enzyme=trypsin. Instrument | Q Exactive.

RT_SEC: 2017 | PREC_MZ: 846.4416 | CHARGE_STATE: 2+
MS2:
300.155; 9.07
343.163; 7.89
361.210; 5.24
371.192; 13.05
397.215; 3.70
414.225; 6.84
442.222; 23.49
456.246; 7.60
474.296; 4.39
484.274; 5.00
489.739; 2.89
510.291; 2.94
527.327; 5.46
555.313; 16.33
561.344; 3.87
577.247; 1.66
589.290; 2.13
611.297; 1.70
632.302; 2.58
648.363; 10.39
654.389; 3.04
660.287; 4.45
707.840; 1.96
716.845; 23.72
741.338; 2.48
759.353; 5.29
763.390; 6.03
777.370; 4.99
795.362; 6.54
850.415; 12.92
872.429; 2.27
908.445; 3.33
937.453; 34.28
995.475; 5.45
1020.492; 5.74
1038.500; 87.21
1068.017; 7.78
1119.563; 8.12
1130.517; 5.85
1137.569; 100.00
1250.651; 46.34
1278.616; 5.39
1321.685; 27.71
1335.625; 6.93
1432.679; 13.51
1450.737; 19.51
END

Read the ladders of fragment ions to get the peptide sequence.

The uncharged mass of the precursor at m/z 846.4416 (2+) is 1690.869 Da.

With water plus a proton (19.018) as the starting point, the y ladder from the C-terminus reads:
y? 361.210: +342.192 = a gap (could be R + W, in either order)
y? 474.296: +113.086 = L/I
y? 648.363: +174.067 = a gap consistent with S + S
y? 763.390: +115.027 = D
y? 850.415: +87.025 = S
y? 937.453: +87.038 = S
y? 1038.500: +101.047 = T
y? 1137.569: +99.069 = V
y? 1250.651: +113.082 = L/I
y? 1321.685: +71.034 = A
y? 1450.737: +129.052 = E
What is left from the last y ion to MH+: 241.14 = a gap (could be L/I + Q, in either order)

Series: b; read from: N-terminus; start: a proton (1.007):
b? 371.192: +370.185 = an unassigned stretch
b? 442.222: +71.030 = A
b? 555.313: +113.091 = L/I
b? 654.389: +99.076 = V

So far the sequence reads [241.14 Da]EALVTSSD[174.067 Da]L[342.192 Da], with masses in place of the unread parts. Read L as L or I.

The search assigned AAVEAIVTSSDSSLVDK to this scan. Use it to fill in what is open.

241.14: AAV, 241.143 by calculation
174.067: SS, 174.064 by calculation
342.192: VDK, 342.190 by calculation
Total: 1690.863 Da calculated, 1690.869 Da from the precursor.

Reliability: very strong
Explained peaks: 361.210 y3, 474.296 y4, 648.363 y6, 763.390 y7, 850.415 y8, 937.453 y9, 1038.500 y10, 1137.569 y11, 1250.651 y12, 1321.685 y13, 1450.737 y14, 371.192 b4, 442.222 b5, 555.313 b6, 654.389 b7, 1020.492 y10-H2O, 1119.563 y11-H2O, 300.155 AVE internal